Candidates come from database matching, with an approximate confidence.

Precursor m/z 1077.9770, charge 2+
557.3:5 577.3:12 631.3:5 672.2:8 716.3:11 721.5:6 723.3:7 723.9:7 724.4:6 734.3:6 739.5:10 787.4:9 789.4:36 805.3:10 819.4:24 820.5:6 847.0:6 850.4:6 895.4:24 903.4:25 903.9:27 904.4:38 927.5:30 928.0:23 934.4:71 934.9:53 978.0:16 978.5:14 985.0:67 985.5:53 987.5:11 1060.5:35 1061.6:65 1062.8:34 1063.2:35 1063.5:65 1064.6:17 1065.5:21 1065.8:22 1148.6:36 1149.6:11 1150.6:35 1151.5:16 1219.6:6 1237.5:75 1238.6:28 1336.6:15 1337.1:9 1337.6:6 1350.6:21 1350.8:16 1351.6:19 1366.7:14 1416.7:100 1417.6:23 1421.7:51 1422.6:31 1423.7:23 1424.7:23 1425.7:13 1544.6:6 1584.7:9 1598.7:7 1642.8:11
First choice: ADTPEGYALSCLDFDAMAHK (99%)
Mods: none | Mass error: -0.2 ppm | Matched intensity: 34% | Bonds covered: 10 of 19 | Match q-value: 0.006 | Stretches of unproven order: A1-D2, T3-G6, C11-L12, A16-K20
Identified fragments: 1237.5 -> y11, 934.4 -> y8, 985.0 -> y18^2, 1421.7 -> y13, 1150.6 -> y10, 1422.6 -> y13 isotope, 1238.6 -> y11 isotope, 819.4 -> y7, 1350.6 -> y12, 1151.5 -> y10 isotope, 1336.6 -> b13, 716.3 -> b7-H2O, 987.5 -> b10-H2O, 805.3 -> b8, 787.4 -> b8-H2O, 1584.7 -> y14, 672.2 -> y6, 1598.7 -> b15, 820.5 -> y7 isotope, 1219.6 -> y11-H2O, 734.3 -> b7, 557.3 -> y5

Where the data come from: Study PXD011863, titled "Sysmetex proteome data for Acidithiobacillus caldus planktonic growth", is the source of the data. Sampled organism(s): Acidithiobacillus caldus. Recorded for this sample: material: planktonic cells. The proteins had been digested by trypsin. Measurements were performed with LTQ Orbitrap Elite as the instrument. The fragment scans are low resolution (about ±0.5 m/z).